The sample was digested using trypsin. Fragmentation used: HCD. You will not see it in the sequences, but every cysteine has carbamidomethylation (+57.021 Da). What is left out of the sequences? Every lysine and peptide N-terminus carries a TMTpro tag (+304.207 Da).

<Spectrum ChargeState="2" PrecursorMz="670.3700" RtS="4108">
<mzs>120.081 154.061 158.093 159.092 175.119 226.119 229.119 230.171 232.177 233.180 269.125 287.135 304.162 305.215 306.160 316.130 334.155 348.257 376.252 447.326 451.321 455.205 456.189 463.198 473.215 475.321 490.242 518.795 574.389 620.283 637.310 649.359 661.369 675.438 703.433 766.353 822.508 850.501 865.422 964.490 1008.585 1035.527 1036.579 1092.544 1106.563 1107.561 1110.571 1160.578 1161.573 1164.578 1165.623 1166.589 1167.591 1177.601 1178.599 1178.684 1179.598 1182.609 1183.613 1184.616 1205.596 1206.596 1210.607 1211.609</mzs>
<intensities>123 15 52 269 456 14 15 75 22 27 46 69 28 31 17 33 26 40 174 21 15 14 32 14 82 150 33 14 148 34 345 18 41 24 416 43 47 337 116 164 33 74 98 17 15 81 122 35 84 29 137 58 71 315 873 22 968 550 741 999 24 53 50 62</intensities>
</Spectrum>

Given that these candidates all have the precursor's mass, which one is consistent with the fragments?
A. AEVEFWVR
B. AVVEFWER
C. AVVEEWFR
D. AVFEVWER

AVVEFWER, listed as B.

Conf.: 99%
Annotated peaks:
- immonium F, 120.081
- y1-NH3, 158.093
- immonium W, 159.092
- y1, 175.119
- y2-NH3, 287.135
- y2, 304.162
- whole tag, 305.215
- a1, 348.257
- b1, 376.252
- a2, 447.326
- internal EFW, 463.198
- y3-NH3, 473.215
- b2, 475.321
- y3, 490.242
- b3, 574.389
- y4-NH3, 620.283
- y4, 637.310
- parent-H2O 2+, 661.369
- a4, 675.438
- b4, 703.433
- y5, 766.353
- a5, 822.508
- b5, 850.501
- y6, 865.422
- y7, 964.490
- a6, 1008.585
- b6, 1036.579
- b7, 1165.623